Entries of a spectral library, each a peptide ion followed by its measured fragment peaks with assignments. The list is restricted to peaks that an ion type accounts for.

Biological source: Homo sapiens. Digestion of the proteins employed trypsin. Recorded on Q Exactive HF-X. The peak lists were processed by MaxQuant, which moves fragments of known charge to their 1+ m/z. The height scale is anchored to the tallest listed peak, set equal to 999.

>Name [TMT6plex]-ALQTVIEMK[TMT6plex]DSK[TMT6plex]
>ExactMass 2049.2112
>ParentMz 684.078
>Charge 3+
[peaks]
101.071 <43> Imm-Q | 230.171 <999> cleaved tag | 273.213 <200> a1 | 301.208 <426> b1 | 376.277 <163> y1
386.297 <73> a2 | 414.292 <236> b2 | 463.309 <468> y2 | 514.356 <46> a3 | 542.351 <236> b3
578.336 <135> y3 | 625.388 <42> b4-H2O | 643.400 <231> b4 | 714.472 <35> a5 | 724.458 <42> b5-H2O
742.469 <187> b5 | 855.554 <46> b6 | 935.595 <83> y4 | 984.597 <123> b7 | 1066.635 <212> y5
1195.678 <156> y6 | 1308.763 <104> y7 | 1407.832 <73> y8 | 1508.881 <116> y9 | 1619.920 <53> y10-NH3
1636.938 <90> y10
Chance of being right: 99%

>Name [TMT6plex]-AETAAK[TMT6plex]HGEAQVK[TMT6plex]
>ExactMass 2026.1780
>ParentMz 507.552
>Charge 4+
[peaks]
101.071 <32> Imm-Q | 102.055 <15> Imm-E | 110.072 <395> Imm-H | 159.077 <15> GE-CO internal | 187.072 <39> GE internal
195.088 <42> HG internal | 200.104 <28> AQ internal | 230.171 <362> cleaved tag | 258.109 <15> GEA internal | 273.213 <16> a1
301.208 <27> b1 | 306.120 <21> HGE-H2O internal | 324.132 <23> HGE internal | 376.277 <410> y1 | 402.256 <13> a2
429.304 <18> AK[TMT6plex] internal | 430.251 <66> b2 | 475.345 <282> y2 | 503.301 <24> parent-NH3⁴⁺ | 503.547 <24> parent-NH3⁴⁺ 13C
513.288 <19> b3-H2O | 531.299 <70> b3 | 585.394 <39> y3-H2O | 586.378 <81> y3-NH3 | 602.337 <110> b4
603.404 <106> y3 | 657.415 <27> y4-NH3 | 673.373 <48> b5 | 674.442 <105> y4 | 803.486 <30> y5
843.482 <14> y6-NH3 | 860.506 <54> y6 | 1002.637 <201> a6 | 1030.632 <999> b6 | 1139.697 <246> a7
1167.692 <289> b7 | 1196.718 <19> a8 | 1224.713 <312> b8 | 1325.761 <205> a9 | 1353.756 <427> b9
1396.802 <28> a10 | 1424.792 <179> b10 | 1524.857 <22> a11 | 1534.838 <13> b11-H2O | 1552.852 <78> b11
Chance of being right: 99%

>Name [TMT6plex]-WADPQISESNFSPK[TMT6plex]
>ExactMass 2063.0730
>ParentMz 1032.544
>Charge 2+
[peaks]
101.071 <16> Imm-Q | 120.081 <21> Imm-F | 198.124 <11> PQ-CO internal | 226.119 <92> PQ internal | 230.171 <613> cleaved tag
339.204 <38> PQI internal | 341.146 <17> DPQ internal | 376.277 <122> y1 | 388.255 <96> a1 | 416.251 <235> b1
426.236 <17> PQIS internal | 459.293 <34> a2 | 473.330 <601> y2 | 487.288 <143> b2 | 542.352 <13> y3-H2O
560.362 <155> y3 | 602.315 <999> b3 | 699.369 <14> b4 | 707.431 <57> y4 | 799.431 <31> a5
821.474 <37> y5 | 827.427 <117> b5 | 908.507 <78> y6 | 912.517 <29> a6 | 940.512 <57> b6
1027.544 <21> b7 | 1037.550 <24> y7 | 1124.582 <97> y8 | 1156.587 <27> b8 | 1237.666 <34> y9
1243.617 <12> b9 | 1357.661 <28> b10 | 1444.766 <12> y11-H2O | 1445.757 <18> y11-NH3 | 1462.777 <166> y11
1476.735 <12> a11 | 1504.730 <19> b11 | 1577.800 <14> y12 | 1591.763 <19> b12 | 1648.841 <14> y13
2064.086 <151> parent
Chance of being right: 99%

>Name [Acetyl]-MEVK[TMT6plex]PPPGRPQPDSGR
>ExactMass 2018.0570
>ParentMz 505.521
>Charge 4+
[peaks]
101.071 <30> Imm-Q | 102.055 <125> Imm-E | 104.053 <97> Imm-M | 112.087 <45> Imm-R-NH3 | 146.064 <117> a1
158.093 <53> y1-NH3 | 174.059 <89> b1 | 175.119 <144> y1 | 230.171 <999> cleaved tag | 319.173 <128> y3
531.253 <21> y5 | 586.378 <50> EVK[TMT6plex] internal | 756.366 <58> y7 | 1049.516 <23> y10-NH3 | 1066.538 <45> y10
1146.569 <37> y11-NH3 | 1163.595 <55> y11 | 1260.649 <67> y12
Chance of being right: 99%